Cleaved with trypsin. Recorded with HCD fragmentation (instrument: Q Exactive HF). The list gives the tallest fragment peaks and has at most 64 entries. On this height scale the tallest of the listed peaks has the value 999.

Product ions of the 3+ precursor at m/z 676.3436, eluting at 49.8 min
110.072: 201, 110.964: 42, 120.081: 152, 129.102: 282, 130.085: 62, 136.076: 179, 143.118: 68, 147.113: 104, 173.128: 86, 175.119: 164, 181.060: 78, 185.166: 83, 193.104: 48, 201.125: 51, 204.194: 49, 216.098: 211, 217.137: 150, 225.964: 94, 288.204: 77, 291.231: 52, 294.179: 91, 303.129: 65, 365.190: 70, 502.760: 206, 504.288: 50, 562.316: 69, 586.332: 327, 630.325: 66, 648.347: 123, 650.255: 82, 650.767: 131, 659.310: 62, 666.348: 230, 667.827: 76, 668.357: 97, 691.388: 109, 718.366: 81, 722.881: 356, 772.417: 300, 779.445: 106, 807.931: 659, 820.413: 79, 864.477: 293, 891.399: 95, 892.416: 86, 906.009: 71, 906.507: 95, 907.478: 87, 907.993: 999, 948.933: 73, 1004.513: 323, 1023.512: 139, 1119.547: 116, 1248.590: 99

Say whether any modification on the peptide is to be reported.
Modifications to report: none.

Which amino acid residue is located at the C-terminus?
R = arginine.

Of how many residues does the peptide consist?
The peptide is 18 residues long.

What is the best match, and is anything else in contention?
  HGGILTSIEDPSEQQFLR - 0.99

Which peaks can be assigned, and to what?
ion	m/z
immonium H	110.072
immonium F	120.081
y1	175.119
y2	288.204
b4	365.190
y8++	502.760
b7-H2O	648.347
b7	666.348
y5	691.388
b8	779.445
y7	907.478
y8	1004.513
b10	1023.512
y9	1119.547
y10	1248.590

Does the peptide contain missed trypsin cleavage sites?
Zero missed sites.

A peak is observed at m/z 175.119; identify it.
The peak at m/z 175.119 comes from y1, that is, the last residue (R), charge 1+.

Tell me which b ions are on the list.
b4, b7, b8 and b10.